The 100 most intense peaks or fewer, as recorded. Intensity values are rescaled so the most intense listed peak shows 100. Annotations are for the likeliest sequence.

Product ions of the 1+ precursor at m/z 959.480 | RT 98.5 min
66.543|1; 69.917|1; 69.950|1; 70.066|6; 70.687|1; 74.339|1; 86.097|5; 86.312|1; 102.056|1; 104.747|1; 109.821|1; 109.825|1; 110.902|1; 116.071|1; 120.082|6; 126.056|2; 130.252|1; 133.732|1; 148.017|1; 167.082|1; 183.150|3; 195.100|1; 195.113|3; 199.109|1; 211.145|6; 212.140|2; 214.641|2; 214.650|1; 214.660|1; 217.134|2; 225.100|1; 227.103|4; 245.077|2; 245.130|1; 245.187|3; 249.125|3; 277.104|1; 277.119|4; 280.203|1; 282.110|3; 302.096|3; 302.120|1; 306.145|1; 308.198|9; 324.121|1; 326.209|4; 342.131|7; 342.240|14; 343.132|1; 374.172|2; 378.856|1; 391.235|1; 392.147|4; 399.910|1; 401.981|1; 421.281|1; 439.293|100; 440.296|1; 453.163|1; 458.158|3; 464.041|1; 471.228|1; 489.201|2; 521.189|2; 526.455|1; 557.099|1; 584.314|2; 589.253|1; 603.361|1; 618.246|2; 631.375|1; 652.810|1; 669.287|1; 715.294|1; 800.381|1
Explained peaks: 70.07 = imm. P; 86.10 = imm. L/I; 102.06 = imm. E; 120.08 = imm. F; 183.15 = internal PL-CO; 195.11 = internal PP; 199.11 = internal EP-CO; 211.15 = internal PL; 227.10 = internal EP; 245.08 = internal ED; 245.19 = y2; 249.13 = a2; 277.12 = b2; 308.20 = internal PPL; 324.12 = internal DEP-H2O; 342.13 = internal DEP; 342.24 = y3; 343.13 = internal DEP 13C; 392.15 = b3; 421.28 = y4-H2O; 439.29 = y4; 440.30 = y4 13C; 521.19 = b4; 618.25 = b5; 715.29 = b6
Suggested sequence: FEDEPPLL [good, 90%]; FDEEPPLL [speculative, 5%]
More than one peptide fits the precursor and some of the fragments.
PTMs: none | Chemical formula: C45H66N8O15 | Intensity explained: 76% | Precursor neutral mass: 958.473 Da | Residues the ladder does not order: F1-E2

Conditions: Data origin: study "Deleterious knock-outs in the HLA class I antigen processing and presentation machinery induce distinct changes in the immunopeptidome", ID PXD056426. Taxonomy: Homo sapiens. Conditions of this sample: strain: HAP1; material: cultured cells; extract: HLA class I immunopeptides (W6/32 immunoprecipitation). Which protease was used? None; the peptides were measured undigested. The measurements used Q Exactive HF as the mass spectrometer and HCD for fragmentation.